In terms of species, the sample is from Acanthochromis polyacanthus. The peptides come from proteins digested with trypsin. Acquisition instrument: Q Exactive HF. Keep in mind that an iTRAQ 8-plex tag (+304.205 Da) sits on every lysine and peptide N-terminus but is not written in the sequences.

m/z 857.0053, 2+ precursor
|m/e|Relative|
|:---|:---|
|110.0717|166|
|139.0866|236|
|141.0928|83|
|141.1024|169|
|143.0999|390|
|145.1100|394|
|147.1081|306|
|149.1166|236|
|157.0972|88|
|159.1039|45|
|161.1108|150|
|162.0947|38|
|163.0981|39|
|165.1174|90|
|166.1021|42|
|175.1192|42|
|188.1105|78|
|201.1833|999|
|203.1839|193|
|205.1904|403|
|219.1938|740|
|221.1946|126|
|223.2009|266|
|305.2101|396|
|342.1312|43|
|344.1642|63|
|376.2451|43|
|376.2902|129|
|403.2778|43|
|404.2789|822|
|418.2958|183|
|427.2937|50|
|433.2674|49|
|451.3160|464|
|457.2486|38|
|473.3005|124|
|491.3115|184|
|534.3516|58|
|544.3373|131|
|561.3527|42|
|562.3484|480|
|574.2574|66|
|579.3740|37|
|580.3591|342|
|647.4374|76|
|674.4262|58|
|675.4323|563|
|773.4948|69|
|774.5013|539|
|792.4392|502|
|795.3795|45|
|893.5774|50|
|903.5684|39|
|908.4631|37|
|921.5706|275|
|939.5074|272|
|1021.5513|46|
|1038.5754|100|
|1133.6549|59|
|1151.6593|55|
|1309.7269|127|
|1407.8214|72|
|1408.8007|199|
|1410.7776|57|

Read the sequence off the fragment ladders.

The precursor ion at m/z 857.0053 carries charge 2+, so its neutral mass is 1711.996 Da.

y series (read from the C-terminus; start 19.018, water plus a proton):
y1 451.3160: +432.2982 = K(+304.21)
y2 580.3591: +129.0431 = E
y4 792.4392: +212.0801 = a gap that could be D + P
y5 939.5074: +147.0682 = F
y6 1038.5754: +99.0680 = V
y7 1151.6593: +113.0839 = L/I
y9 1309.7269: +158.0676 = a gap that could be A + S, or G + T
End of the y ladder to MH+: 403.28 = V with the terminal +304.21

Here is the b series, read from the N-terminus and starting from a proton (1.007):
b1 404.2789: +403.2716 = V with the terminal +304.21
b2 491.3115: +87.0326 = S
b3 562.3484: +71.0369 = A
b4 675.4323: +113.0839 = L/I
b5 774.5013: +99.0690 = V
b6 921.5706: +147.0693 = F
b8 1133.6549: +212.0843 = a gap that could be D + P
From the last b ion to the whole peptide (MH+ - H2O): 561.34 = a gap that could be E + K(+304.21)

These singly charged ions give only part of the sequence: VSALVF[gap 212.0843]EK. Each L may be isoleucine.

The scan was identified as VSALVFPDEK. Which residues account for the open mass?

PD accounts for the 212.0843 gap (calc. 212.080).
Calculated mass 1711.997 Da; observed 1711.996 Da.

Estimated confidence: very high, 99%
Assigned peaks: 451.3160: y1, 580.3591: y2, 792.4392: y4, 939.5074: y5, 1038.5754: y6, 1151.6593: y7, 1309.7269: y9, 404.2789: b1, 491.3115: b2, 562.3484: b3, 675.4323: b4, 774.5013: b5, 921.5706: b6, 1133.6549: b8, 1021.5513: y6-17, 473.3005: b2-18, 544.3373: b3-18, 534.3516: a3, 647.4374: a4, 893.5774: a6, 342.1312: int PDE, 305.2101: intact tag